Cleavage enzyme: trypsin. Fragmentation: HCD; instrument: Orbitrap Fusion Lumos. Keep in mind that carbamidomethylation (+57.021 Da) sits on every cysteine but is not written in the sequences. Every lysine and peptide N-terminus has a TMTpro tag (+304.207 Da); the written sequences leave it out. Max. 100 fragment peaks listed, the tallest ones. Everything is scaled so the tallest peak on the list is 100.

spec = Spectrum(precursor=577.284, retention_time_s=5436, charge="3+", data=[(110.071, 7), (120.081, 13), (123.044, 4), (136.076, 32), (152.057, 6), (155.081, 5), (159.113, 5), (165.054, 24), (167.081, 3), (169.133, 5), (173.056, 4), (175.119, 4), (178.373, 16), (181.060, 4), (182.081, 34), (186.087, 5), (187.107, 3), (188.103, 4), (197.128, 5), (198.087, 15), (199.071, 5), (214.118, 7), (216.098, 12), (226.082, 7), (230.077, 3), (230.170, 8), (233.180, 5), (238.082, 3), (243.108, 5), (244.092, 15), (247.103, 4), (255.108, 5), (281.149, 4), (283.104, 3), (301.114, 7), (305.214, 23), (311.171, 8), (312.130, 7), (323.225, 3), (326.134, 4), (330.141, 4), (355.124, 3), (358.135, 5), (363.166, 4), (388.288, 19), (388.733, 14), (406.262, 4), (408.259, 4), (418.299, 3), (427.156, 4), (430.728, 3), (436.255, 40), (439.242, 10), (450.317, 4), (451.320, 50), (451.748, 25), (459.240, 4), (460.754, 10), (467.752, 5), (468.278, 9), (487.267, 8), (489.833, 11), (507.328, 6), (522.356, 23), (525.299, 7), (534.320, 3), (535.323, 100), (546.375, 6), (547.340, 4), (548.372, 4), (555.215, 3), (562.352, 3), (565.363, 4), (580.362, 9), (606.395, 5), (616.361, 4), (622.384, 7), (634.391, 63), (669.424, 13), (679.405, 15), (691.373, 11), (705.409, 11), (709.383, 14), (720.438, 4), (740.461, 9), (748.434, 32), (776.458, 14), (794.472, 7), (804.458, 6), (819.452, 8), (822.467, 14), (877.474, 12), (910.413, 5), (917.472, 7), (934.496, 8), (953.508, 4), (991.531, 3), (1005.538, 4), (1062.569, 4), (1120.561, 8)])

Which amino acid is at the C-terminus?
Tyrosine [Y].

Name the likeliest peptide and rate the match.
1. MVVNEGADGGQSVY, 0.99

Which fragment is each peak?
535.323 b2, 634.391 b3, 436.255 b1, 182.081 y1, 136.076 immonium Y, 748.434 b4, 305.214 cleaved tag, 244.092 int GAD, 877.474 b5, 934.496 b6, 1120.561 b8, 301.114 int NEG, 917.472 b6-NH3, 507.328 a2, 243.108 int GGQ, 606.395 a3, 358.135 int DGGQ, 408.259 a1, 281.149 y2, 720.438 a4, 330.141 int GGQS, 1005.538 b7, 230.077 int DGG, 283.104 int NEG-H2O

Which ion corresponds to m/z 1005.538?
Peak m/z 1005.538 -> b7: the first 7 residues (MVVNEGA), charge 1+.

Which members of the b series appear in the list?
b1, b2, b3, b4, b5, b6, b7 and b8.

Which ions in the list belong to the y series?
y1 and y2.